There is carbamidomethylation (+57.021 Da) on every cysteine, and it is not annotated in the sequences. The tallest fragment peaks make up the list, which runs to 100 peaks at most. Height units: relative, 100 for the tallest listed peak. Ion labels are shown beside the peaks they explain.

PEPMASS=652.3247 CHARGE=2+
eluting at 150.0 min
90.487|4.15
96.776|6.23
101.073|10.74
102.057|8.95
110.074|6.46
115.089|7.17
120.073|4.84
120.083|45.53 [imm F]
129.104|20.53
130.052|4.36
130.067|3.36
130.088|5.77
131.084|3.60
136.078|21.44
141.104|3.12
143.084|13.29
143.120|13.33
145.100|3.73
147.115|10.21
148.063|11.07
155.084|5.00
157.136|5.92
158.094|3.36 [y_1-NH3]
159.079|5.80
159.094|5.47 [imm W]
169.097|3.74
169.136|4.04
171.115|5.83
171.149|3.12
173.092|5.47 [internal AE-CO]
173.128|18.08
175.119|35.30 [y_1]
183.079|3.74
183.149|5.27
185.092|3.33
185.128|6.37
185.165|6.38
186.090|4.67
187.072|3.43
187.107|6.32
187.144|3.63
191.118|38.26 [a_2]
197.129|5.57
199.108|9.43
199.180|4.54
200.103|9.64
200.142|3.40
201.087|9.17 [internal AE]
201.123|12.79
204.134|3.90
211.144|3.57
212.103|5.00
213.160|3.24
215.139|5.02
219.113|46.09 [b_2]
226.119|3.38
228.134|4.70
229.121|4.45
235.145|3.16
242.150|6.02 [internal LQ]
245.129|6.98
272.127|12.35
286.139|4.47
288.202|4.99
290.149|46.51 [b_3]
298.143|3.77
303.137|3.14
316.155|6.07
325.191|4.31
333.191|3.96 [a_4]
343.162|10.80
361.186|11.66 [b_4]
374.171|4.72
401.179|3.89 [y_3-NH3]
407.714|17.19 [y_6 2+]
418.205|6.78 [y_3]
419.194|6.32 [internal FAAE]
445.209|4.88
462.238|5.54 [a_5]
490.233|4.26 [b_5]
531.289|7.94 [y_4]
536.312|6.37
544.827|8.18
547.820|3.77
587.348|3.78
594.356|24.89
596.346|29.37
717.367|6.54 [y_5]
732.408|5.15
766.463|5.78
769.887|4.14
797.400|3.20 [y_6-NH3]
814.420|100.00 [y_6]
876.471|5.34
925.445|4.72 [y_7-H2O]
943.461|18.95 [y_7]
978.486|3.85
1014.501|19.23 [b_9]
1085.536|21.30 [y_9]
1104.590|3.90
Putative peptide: AFAAEPWLQDR (confidence 0.99)
Mods: none
Formula: C60H86N16O17
Error: -0.6 ppm
Intensity explained: 49%
Cleavages seen: 9 of 10
Precursor neutral mass: 1302.635 Da
Order not fixed by the main ion series: A1-F2

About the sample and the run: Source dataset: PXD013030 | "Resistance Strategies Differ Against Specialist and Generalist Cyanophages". Experimental condition: organism: Synechococcus; treatment: cyanophage infection. Proteolysis was carried out with trypsin. Acquisition details: instrument Q Exactive, fragmentation HCD.